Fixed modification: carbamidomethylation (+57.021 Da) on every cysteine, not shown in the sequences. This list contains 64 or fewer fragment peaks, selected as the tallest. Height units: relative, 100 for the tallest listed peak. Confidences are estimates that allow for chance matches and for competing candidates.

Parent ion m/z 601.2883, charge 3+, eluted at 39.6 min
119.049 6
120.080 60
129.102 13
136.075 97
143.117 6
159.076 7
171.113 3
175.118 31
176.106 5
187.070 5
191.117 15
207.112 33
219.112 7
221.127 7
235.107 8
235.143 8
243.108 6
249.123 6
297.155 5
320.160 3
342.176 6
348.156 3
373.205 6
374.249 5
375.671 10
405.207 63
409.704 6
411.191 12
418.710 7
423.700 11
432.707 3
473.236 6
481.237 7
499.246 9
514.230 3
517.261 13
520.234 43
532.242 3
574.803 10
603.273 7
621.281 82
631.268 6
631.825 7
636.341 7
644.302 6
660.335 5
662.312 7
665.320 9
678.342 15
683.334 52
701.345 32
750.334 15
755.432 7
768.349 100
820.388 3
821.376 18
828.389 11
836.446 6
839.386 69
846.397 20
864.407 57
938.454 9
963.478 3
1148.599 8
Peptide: (+43.01)-NRTTPSYVAFTDTER via the M+1 peak (0.90)
Modifications: carbamylation on the N-terminus | Chemical formula: C76H117N23O28 | Calculated monoisotopic mass: 1799.8438 Da | Intensity explained: 59%
Assigned peaks:
119.049 6 none
120.080 60 F immonium
129.102 13 none
136.075 97 Y immonium
143.117 6 internal-VA-CO
159.076 7 none
171.113 3 internal-VA
175.118 31 y1
176.106 5 none
187.070 5 none
191.117 15 internal-AF-CO
207.112 33 none
219.112 7 internal-AF
221.127 7 internal-FT-CO
235.107 8 none
235.143 8 none
243.108 6 none
249.123 6 internal-FT
297.155 5 none
320.160 3 internal-AFT
342.176 6 none
348.156 3 internal-PSY
373.205 6 none
374.249 5 none
375.671 10 y6-H2O++
405.207 63 y3
409.704 6 none
411.191 12 y7-H2O++
418.710 7 none
423.700 11 none
432.707 3 none
473.236 6 none
481.237 7 none
499.246 9 none
514.230 3 none
517.261 13 none
520.234 43 y4
532.242 3 none
574.803 10 none
603.273 7 y5-H2O
621.281 82 y5
631.268 6 none
631.825 7 none
636.341 7 none
644.302 6 none
660.335 5 none
662.312 7 none
665.320 9 none
678.342 15 none
683.334 52 none
701.345 32 none
750.334 15 y6-H2O
755.432 7 none
768.349 100 y6
820.388 3 none
821.376 18 y7-H2O
828.389 11 none
836.446 6 none
839.386 69 y7
846.397 20 none
864.407 57 none
938.454 9 y8
963.478 3 none
1148.599 8 none

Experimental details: Derived from Homo sapiens. Precursor fragmentation: HCD.